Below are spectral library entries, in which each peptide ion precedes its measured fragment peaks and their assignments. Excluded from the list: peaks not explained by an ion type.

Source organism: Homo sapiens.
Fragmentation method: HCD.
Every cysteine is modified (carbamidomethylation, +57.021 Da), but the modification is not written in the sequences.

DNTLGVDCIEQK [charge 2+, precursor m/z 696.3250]
101.071: 60 = immonium Q; 102.055: 127 = immonium E; 129.102: 799 = y(1)-H2O
130.086: 233 = y(1)-NH3; 133.043: 148 = immonium C(cam); 147.112: 422 = y(1)
187.144: 310 = internal-TL-CO; 197.127: 57 = internal-TL-H2O; 202.081: 128 = a(2)
212.066: 146 = b(2)-H2O; 213.050: 144 = b(2)-NH3; 215.138: 134 = internal-TL
230.077: 999 = b(2); 257.160: 133 = y(2)-H2O; 258.108: 68 = internal-EQ
258.144: 316 = y(2)-NH3; 275.170: 218 = y(2); 276.065: 145 = internal-DC
303.128: 124 = a(3); 313.113: 871 = b(3)-H2O; 331.124: 622 = b(3)
386.202: 338 = y(3)-H2O; 389.149: 147 = internal-DCI; 403.163: 66 = internal-CIE
404.213: 255 = y(3); 432.155: 114 = internal-GVDC; 518.192: 64 = internal-DCIE
677.326: 235 = y(5); 792.355: 408 = y(6); 891.417: 157 = y(7)
948.443: 942 = y(8); 1061.530: 231 = y(9)
Posterior probability: 99%